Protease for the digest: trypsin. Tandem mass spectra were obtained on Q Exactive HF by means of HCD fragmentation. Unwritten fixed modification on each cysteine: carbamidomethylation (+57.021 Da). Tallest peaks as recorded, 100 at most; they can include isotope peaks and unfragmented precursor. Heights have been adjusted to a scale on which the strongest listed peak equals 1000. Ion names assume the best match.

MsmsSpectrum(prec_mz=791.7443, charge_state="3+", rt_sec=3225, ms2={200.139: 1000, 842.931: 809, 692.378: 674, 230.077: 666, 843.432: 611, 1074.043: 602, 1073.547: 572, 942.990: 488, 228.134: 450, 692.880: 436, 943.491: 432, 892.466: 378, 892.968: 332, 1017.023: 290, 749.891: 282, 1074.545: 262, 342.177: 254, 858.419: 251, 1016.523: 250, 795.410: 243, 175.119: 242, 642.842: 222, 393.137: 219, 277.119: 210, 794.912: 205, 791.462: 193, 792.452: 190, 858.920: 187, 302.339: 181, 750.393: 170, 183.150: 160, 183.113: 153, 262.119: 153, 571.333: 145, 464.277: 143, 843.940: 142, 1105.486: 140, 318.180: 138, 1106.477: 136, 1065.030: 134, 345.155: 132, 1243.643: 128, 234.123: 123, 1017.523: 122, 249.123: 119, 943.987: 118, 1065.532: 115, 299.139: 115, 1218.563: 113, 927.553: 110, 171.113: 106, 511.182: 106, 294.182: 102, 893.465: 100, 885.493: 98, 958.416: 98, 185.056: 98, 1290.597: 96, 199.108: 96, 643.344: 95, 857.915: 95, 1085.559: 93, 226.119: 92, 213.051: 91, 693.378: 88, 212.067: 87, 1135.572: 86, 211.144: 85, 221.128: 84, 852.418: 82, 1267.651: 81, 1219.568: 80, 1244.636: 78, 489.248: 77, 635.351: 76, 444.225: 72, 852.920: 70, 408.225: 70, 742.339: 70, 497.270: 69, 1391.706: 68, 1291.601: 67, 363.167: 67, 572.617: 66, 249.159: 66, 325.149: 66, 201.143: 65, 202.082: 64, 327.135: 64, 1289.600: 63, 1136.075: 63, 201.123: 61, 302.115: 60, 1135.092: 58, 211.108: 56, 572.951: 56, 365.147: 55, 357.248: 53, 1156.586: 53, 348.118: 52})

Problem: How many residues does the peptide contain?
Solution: The peptide is 20 residues long.

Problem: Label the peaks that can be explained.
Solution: 175.12 [y1] | 571.33 [y4] | 927.55 [y7] | 464.28 [y7(2+)] | 642.84 [y11(2+)] | 692.38 [y12(2+)] | 749.89 [y13(2+)] | 842.93 [y14(2+)] | 892.47 [y15(2+)] | 942.99 [y16(2+)] | 1016.52 [y17(2+)] | 1073.55 [y18(2+)] | 228.13 [b2] | 342.18 [b3] | 489.25 [b4] | 1267.65 [y11-17] | 1065.03 [y18-17(2+)] | 211.11 [b2-17] | 325.15 [b3-17] | 858.42 [b7-17] | 200.14 [a2] | 183.11 [int TV-18] | 183.15 [int PL-28] | 201.12 [int TV] | 211.14 [int PL] | 221.13 [int FT-28] | 234.12 [int NF-28] | 249.12 [int FT] | 262.12 [int NF] | 302.12 [int WD] | 345.16 [int NFT-18] | 363.17 [int NFT] | 201.14 [a2 M+1] | 643.34 [y11(2+) M+1] | 692.88 [y12(2+) M+1] | 693.38 [y12(2+) M+2] | 750.39 [y13(2+) M+1] | 843.43 [y14(2+) M+1] | 843.94 [y14(2+) M+2] | 892.97 [y15(2+) M+1] | 893.47 [y15(2+) M+2] | 943.49 [y16(2+) M+1] | 943.99 [y16(2+) M+2] | 1017.02 [y17(2+) M+1] | 1017.52 [y17(2+) M+2] | 1065.53 [y18-17(2+) M+1] | 1074.04 [y18(2+) M+1] | 1074.55 [y18(2+) M+2]

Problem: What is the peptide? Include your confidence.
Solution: NINFTVWDVGGQDSIRPLWR
Certainty: 0.99

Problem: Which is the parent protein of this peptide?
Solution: ADP-ribosylation factor (QR46_4134, A0A132NP56), residues 60 to 79.